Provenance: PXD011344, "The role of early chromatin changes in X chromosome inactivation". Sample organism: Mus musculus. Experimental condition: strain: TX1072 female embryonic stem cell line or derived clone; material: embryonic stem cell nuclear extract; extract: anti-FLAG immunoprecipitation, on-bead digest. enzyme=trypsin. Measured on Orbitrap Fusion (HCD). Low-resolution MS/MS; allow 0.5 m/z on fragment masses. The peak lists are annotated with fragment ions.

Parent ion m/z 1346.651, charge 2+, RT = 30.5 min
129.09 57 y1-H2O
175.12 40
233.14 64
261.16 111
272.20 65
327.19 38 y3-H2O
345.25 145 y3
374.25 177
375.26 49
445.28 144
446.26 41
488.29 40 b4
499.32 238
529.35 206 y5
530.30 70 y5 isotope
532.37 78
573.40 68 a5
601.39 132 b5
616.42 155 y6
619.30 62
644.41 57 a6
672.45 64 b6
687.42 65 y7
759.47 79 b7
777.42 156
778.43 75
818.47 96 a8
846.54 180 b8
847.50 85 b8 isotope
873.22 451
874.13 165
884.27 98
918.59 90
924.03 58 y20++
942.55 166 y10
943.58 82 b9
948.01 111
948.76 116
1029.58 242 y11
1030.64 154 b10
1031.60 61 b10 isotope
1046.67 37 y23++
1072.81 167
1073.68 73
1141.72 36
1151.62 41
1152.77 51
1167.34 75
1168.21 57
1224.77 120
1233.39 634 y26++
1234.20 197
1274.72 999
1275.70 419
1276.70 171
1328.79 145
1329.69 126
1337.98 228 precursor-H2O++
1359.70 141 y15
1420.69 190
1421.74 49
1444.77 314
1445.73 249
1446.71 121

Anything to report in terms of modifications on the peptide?
No, none.

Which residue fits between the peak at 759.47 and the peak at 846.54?
With a residue mass of 87.03, serine (S) matches the gap of 87.07.

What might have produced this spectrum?
KVPYLASSPSTSDGGTDSPGTASPSPTK (99%)

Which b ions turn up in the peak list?
b4, b5, b6, b7, b8, b9 and b10.

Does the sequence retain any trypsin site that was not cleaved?
1 in total, after K1.

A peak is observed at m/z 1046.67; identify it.
The identity of the m/z 1046.67 peak is y23++: the last 23 residues (ASSPSTSDGGTDSPGTASPSPTK), charge 2+.

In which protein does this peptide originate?
BTB/POZ domain-containing protein KCTD3 (Kctd3, Q8BFX3), residues 769 to 796.